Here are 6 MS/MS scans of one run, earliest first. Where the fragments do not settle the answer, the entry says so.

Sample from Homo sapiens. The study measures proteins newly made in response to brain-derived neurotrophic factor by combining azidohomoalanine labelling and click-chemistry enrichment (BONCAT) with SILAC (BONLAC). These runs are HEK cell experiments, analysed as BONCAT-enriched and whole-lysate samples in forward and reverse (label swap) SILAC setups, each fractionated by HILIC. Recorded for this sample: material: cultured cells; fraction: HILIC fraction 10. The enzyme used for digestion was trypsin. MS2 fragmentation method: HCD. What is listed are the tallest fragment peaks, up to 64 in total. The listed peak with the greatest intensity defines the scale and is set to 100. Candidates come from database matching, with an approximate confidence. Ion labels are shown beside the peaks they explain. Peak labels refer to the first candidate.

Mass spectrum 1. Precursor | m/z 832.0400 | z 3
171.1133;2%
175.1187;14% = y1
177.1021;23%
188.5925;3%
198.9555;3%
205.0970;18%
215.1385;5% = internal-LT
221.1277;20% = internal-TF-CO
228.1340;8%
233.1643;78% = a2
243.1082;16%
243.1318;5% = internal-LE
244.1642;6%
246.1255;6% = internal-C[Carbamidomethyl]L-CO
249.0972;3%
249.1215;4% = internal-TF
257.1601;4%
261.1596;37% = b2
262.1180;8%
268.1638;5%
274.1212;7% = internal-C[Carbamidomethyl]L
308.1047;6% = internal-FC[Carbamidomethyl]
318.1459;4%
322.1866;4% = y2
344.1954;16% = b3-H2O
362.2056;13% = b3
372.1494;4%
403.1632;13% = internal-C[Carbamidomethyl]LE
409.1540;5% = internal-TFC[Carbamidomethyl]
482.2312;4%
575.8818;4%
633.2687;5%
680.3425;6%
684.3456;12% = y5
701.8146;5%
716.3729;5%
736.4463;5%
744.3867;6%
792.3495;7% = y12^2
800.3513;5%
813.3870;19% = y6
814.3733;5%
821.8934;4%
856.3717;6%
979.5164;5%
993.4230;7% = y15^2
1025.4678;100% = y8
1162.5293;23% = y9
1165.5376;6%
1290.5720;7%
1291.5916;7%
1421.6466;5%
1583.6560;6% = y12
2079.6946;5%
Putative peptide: FLTFC[Carbamidomethyl]LEYEQ[Deamidated]HPDEYQAFR (probable)

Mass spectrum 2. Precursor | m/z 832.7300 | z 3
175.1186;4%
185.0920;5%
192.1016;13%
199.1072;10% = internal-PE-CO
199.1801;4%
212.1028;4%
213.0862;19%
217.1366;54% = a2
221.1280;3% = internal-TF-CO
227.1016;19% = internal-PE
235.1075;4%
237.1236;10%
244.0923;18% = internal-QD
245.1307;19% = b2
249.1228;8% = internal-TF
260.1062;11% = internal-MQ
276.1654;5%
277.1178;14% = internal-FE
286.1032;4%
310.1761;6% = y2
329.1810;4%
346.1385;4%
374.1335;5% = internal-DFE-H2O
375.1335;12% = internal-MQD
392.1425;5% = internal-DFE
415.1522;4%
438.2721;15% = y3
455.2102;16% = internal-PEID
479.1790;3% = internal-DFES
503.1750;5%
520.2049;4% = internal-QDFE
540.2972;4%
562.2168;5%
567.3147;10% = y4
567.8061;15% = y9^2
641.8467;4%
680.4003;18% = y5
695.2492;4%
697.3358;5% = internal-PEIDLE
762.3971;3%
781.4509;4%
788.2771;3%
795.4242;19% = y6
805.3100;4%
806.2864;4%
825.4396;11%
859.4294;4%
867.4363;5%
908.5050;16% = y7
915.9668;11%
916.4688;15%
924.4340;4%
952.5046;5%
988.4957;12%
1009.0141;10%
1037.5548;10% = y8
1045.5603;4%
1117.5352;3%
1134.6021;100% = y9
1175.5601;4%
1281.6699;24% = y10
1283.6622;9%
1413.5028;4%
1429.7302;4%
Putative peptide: IMQDFESDTFFPEIDLEKYK at M+1 (probable)

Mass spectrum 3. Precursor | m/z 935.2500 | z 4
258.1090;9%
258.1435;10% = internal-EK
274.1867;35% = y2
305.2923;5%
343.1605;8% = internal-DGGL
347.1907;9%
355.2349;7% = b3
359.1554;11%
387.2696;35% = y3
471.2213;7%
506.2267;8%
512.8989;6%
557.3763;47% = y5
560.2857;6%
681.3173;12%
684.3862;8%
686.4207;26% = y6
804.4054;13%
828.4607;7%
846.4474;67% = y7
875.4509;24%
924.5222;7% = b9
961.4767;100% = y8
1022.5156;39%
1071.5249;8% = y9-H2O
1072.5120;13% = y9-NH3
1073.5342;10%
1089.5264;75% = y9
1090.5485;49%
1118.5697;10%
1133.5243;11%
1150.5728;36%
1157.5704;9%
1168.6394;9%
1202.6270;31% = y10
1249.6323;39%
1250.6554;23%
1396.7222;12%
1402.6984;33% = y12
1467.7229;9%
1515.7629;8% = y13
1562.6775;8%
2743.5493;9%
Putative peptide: ILQDGGLQVVEKQNLSKEELIAELQDC[Carbamidomethyl]EGLIVR at M+1 (likely); alternatively ILQDGGLQVVEKQN[Deamidated]LSKEELIAELQDC[Carbamidomethyl]EGLIVR (unlikely); alternatively ILQDGGLQVVEKQ[Deamidated]NLSKEELIAELQDC[Carbamidomethyl]EGLIVR (unlikely)

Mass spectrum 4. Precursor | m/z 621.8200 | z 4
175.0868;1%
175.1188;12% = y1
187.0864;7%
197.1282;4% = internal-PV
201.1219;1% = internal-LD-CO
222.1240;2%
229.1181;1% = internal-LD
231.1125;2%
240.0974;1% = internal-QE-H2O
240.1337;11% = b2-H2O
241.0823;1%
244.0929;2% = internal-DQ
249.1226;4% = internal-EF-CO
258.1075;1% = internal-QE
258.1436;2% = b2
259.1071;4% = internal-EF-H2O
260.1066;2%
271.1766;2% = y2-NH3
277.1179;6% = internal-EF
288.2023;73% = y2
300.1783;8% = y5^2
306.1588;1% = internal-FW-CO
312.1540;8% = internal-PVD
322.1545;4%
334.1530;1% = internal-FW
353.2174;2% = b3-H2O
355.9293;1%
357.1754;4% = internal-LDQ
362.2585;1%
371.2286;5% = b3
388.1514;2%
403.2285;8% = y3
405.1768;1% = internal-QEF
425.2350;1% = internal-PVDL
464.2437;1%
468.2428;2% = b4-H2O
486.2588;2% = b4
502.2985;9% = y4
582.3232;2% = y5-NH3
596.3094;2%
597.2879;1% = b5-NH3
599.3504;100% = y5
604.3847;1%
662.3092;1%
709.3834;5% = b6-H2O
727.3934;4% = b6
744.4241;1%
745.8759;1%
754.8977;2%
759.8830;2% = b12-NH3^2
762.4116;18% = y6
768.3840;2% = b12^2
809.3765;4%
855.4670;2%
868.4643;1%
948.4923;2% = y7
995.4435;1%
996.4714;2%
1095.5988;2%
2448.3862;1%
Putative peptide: EKLDQLKQEFEFWYPVDLR at M+1 (probable)

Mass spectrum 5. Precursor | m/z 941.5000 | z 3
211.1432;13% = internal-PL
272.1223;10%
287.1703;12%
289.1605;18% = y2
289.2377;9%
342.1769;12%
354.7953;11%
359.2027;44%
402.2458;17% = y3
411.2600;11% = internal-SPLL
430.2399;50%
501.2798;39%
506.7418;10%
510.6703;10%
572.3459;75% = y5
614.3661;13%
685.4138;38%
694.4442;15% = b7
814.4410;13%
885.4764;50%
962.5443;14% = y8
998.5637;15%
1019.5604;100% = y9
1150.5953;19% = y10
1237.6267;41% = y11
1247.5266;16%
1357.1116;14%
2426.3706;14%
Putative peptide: AVSPLLLTTTNSSEGLSMGNYIGLINR at M+1 (probable)

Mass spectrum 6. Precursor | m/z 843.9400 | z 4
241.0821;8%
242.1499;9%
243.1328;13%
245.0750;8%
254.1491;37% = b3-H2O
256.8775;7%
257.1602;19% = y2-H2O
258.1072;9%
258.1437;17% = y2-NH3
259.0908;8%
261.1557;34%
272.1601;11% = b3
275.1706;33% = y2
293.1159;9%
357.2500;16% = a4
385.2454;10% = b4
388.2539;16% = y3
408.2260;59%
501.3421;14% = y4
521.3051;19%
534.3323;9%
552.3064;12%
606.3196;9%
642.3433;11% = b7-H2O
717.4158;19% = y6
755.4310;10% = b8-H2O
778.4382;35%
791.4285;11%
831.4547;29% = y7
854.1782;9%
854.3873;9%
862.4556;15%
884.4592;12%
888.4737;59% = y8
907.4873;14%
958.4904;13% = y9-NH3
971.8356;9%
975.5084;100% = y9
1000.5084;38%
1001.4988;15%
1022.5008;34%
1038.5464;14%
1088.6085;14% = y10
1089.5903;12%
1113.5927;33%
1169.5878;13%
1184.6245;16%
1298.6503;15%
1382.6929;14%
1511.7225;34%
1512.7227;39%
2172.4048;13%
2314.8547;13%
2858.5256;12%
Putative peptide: LTGLTSSIPEMILGHLFSQEELSGNSELIQK at M+1 (probable)